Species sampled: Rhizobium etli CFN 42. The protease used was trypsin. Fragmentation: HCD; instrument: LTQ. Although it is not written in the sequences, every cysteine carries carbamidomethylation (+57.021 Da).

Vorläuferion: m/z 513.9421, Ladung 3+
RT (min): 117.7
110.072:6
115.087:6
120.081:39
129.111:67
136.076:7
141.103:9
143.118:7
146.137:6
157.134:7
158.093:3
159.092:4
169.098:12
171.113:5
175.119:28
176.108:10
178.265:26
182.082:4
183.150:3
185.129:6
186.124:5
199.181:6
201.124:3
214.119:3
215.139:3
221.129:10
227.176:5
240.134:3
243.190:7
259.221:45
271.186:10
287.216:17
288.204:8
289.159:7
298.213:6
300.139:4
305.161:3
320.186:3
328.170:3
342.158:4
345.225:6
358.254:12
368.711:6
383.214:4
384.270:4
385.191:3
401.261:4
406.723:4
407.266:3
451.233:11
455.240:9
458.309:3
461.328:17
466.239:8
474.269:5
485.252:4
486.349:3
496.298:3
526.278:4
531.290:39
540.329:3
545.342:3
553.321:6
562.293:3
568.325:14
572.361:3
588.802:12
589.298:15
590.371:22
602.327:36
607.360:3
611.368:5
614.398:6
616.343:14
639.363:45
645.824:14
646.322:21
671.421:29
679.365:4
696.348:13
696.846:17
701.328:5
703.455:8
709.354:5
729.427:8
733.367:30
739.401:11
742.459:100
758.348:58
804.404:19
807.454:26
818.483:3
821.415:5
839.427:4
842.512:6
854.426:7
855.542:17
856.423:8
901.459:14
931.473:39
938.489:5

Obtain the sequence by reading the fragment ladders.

Precursor record: m/z 513.9421 | charge 3+ | neutral mass 1538.804 Da.

y-ion series, C-terminus onward, starting at 19.018 (water plus a proton):
y1 175.119: +156.101 = R
y3 345.225: +170.106 = maybe A + V, or G + L/I; order not shown
y4 474.269: +129.044 = E
y5 531.290: +57.021 = G
y6 602.327: +71.037 = A
y7 733.367: +131.040 = M
y8 804.404: +71.037 = A
y9 901.459: +97.055 = P
Mass difference, last y ion to MH+: 638.35 = a gap, left open

From the N-terminus, the b series, with one proton (1.007) as its origin:
b ion 342.158: +341.151 = a gap, left open
b ion 455.240: +113.082 = L/I
b ion 568.325: +113.085 = L/I
b ion 639.363: +71.038 = A
b ion 807.454: +168.091 = maybe A + P; order not shown
b ion 938.489: +131.035 = M

The steps fix [341.151]LLAPAMAGE[170.106]R, where a mass stands for residues that they leave open. Each L may be isoleucine.

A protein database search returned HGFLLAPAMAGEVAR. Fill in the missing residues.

HGF weighs 341.149, for the gap of 341.151.
VA weighs 170.106, for the gap of 170.106.
Its calculated mass is 1538.803 Da, and the precursor gives 1538.804.

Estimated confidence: 0.99
Ion assignments:
  175.119 y1
  345.225 y3
  474.269 y4
  531.290 y5
  602.327 y6
  733.367 y7
  804.404 y8
  901.459 y9
  451.233 y9²⁺
  342.158 b3
  455.240 b4
  568.325 b5
  639.363 b6
  320.186 b6²⁺
  368.711 b7²⁺
  807.454 b8
  938.489 b9
  158.093 y1-NH3
  589.298 b12-H2O²⁺
  540.329 a5
  611.368 a6
  240.134 internal-APA
  300.139 internal-PAM
  110.072 imm. H
  120.081 imm. F
Likely also present: AILLGEVVGR/2 at m/z 513.82, with b2 185.129, b3 298.213, y6 616.343, y7 729.427, y8 842.512